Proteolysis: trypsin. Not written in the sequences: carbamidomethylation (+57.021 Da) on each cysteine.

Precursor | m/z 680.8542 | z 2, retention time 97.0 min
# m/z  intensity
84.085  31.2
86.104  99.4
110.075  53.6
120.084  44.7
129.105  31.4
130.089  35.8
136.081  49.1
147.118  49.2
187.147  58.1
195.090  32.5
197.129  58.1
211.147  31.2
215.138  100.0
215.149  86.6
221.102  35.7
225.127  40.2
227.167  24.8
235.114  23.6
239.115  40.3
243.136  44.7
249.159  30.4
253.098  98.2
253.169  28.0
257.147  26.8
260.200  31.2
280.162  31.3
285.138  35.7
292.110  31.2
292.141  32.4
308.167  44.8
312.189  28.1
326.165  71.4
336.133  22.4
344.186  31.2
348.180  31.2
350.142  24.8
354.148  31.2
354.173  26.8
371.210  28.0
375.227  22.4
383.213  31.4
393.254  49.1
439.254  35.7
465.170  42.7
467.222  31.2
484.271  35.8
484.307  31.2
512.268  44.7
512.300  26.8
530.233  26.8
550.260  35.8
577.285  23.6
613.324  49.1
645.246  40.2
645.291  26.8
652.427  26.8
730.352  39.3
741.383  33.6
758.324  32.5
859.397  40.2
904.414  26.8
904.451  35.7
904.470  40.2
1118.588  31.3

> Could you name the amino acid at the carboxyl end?
The residue is lysine (K).

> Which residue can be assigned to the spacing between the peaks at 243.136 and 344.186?
Gap: 101.050 | Match: threonine (T) | Residue mass: 101.048

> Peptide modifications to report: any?
Modifications to report: none.

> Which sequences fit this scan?
ELTLYQTHDIK [high, 99%]

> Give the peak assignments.
130.089 [y1-NH3], 215.138 [a2], 225.127 [b2-H2O], 243.136 [b2], 260.200 [y2], 326.165 [b3-H2O], 344.186 [b3], 375.227 [y3], 439.254 [b4-H2O], 613.324 [y5], 741.383 [y6], 904.451 [y7], 1118.588 [y9]

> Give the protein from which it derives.
DUF342 domain-containing protein (RGC63_06820, A0AAW9KQ98, Helicobacter pylori), residues 75 to 85; the same sequence is also encoded elsewhere (other genes: 35).

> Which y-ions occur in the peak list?
y2, y3, y5, y6, y7 and y9.

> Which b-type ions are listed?
b2 and b3.

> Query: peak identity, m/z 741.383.
That's y6 at m/z 741.383, in other words the last 6 residues (QTHDIK), charge 1+.